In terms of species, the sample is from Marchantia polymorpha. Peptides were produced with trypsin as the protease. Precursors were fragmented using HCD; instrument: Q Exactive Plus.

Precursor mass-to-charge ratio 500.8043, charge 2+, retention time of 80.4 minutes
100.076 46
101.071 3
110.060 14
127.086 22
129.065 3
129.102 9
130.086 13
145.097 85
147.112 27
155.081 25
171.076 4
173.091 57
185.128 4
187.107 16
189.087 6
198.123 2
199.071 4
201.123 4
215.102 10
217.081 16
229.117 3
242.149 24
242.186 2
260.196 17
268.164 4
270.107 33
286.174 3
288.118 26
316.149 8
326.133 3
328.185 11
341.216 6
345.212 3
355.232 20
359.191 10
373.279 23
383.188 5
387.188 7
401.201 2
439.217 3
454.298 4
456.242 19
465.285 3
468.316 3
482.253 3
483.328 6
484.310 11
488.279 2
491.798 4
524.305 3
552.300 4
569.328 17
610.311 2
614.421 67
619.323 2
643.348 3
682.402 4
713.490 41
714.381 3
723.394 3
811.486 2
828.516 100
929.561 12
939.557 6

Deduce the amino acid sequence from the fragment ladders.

The precursor at m/z 500.8043 with charge 2+ has a neutral mass of 999.594 Da.

y series, C-terminal end first, starting from the mass of water plus a proton (19.018):
y1 147.112: +128.094 = K
y2 260.196: +113.084 = L/I
y3 373.279: +113.083 = L/I
y5 614.421: +241.142 = a gap that fits L/I + Q (order open)
y6 713.490: +99.069 = V
y7 828.516: +115.026 = D
y8 929.561: +101.045 = T
From the final y ion to the full peptide (MH+): 71.04 = A

b ladder, read from the N-terminal end, beginning with a proton (1.007):
b2 173.091: +172.084 = a gap that fits A + T (order open)
b3 288.118: +115.027 = D
b4 387.188: +99.070 = V

From these steps alone: ATDV[gap 241.142]LLK. Read L as L or I.

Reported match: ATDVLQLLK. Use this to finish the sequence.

241.142: LQ, 241.143 by calculation
Peptide mass: 999.596 Da (calculated).

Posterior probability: 0.99
What each peak is: 101.071 -> Imm-Q, 129.102 -> y1-H2O+, 130.086 -> y1-NH3+, 145.097 -> a2+, 147.112 -> y1+, 155.081 -> b2-H2O+, 173.091 -> b2+, 187.107 -> internal DV-CO, 189.087 -> internal TD-CO, 199.071 -> internal TD-H2O, 215.102 -> internal DV, 217.081 -> internal TD, 242.149 -> internal LQ, 242.186 -> y2-H2O+, 260.196 -> y2+, 270.107 -> b3-H2O+, 288.118 -> b3+, 316.149 -> internal TDV, 328.185 -> internal DVL, 341.216 -> internal VLQ, 355.232 -> internal LQL, 359.191 -> a4+, 373.279 -> y3+, 387.188 -> b4+, 454.298 -> internal VLQL, 456.242 -> internal DVLQ, 465.285 -> y8++, 468.316 -> internal LQLL, 483.328 -> y4-H2O+, 484.310 -> y4-NH3+, 491.798 -> precursor-H2O++, 610.311 -> b6-H2O+, 614.421 -> y5+, 713.490 -> y6+, 723.394 -> b7-H2O+, 811.486 -> y7-NH3+, 828.516 -> y7+, 929.561 -> y8+